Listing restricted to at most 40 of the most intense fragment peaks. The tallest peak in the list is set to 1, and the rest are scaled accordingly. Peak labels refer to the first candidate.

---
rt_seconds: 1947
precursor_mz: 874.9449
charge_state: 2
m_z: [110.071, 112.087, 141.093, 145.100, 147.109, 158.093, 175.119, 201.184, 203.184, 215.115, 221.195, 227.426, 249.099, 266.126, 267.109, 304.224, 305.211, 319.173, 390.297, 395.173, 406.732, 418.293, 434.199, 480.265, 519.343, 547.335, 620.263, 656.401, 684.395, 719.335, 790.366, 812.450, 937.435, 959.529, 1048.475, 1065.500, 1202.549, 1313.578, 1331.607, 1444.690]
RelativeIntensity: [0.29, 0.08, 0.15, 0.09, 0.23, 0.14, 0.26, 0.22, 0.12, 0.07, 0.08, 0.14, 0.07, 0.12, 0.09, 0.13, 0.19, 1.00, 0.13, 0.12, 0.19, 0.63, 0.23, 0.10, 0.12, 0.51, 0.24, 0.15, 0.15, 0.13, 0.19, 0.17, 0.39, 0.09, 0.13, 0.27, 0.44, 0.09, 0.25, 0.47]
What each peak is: 175.119 is y1+ +R | 319.173 is y3+ +SG | 434.199 is y4+ +D | 620.263 is y6+ +GE | 719.335 is y7+ +V | 790.366 is y8+ +A | 937.435 is y9+ +F | 1065.500 is y10+ +Q | 1202.549 is y11+ +H | 1331.607 is y12+ +E | 418.293 is b1+ +[iTRAQ8plex]-L | 547.335 is b2+ +E | 684.395 is b3+ +H | 812.450 is b4+ +Q | 959.529 is b5+ +F | 158.093 is y1-NH3+ | 215.115 is y2-NH3+ | 1048.475 is y10-NH3+ | 1313.578 is y12-H2O+ | 390.297 is a1+ | 519.343 is a2+ | 656.401 is a3+ | 249.099 is int. EH-H2O | 266.126 is int. HQ | 267.109 is int. EH | 110.071 is immonium H | 112.087 is immonium R-NH3 | 305.211 is tag ion
Putative IDs:
* [iTRAQ8plex]-LEHQFAVGEDSGR: very high
PTMs: an iTRAQ 8-plex tag on the N-terminus
Chemical formula: C68[13C]7H117N22[15N]O25
Precursor mass error: -2.5 ppm
Explained intensity: 76%
Bonds covered: 10 of 12
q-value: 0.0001
Observed mass: 1747.875 Da
Order not fixed by the main ion series: G8-E9, S11-G12

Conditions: The sample comes from Capra hircus. Recorded for this sample: strain: Anhui white goat; material: ovary; itraq mix: prepubertal and pubertal ovaries. The proteins had been digested by trypsin. The mass spectrometer used for acquisition was Q Exactive HF.